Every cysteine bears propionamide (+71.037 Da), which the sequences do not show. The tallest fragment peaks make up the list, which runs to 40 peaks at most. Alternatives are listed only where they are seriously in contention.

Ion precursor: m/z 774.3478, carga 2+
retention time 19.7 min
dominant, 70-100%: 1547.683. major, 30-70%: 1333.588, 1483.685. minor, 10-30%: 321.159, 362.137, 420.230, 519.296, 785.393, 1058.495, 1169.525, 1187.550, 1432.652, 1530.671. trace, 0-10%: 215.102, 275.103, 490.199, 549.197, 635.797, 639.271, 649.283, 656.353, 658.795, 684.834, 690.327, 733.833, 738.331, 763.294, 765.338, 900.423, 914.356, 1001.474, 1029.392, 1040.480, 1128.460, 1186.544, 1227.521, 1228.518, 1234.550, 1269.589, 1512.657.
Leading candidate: DVM[+15.9949]QGTDEHVVCK 99%
Modified residues: oxidation on M3
Formula: C62H102N18O24S2
Error: +3.5 ppm
Bond coverage: 11 of 12
Protein match: Immunoglobulin heavy constant mu (IGHM, P01871)
Neutral mass: 1546.681 Da
Fragment assignments: 1547.683 (precursor+); 1333.588 (y11+); 420.230 (y3+); 321.159 (y2+); 1058.495 (y9+); 362.137 (b3+); 785.393 (y6+); 1432.652 (y12+); 1169.525 (y10-NH3+); 519.296 (y4+); 1001.474 (y8+); 1186.544 (y10+); 900.423 (y7+); 490.199 (b4+); 1040.480 (y9-H2O+); 765.338 (precursor-H2O++); 1128.460 (b10+); 656.353 (y5+); 1029.392 (b9+); 1228.518 (b11+ M+1); 1269.589 (y11-CH4SO+); 1227.521 (b11+); 763.294 (b7+); 215.102 (b2+)

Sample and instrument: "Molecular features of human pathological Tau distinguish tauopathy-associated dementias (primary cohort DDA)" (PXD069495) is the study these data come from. The sample is from Homo sapiens. Sample details: material: cerebral cortex; clinical group: Alzheimer disease; extract: sarkosyl-insoluble fraction. The proteins were cleaved with trypsin. Instrument used: timsTOF Pro.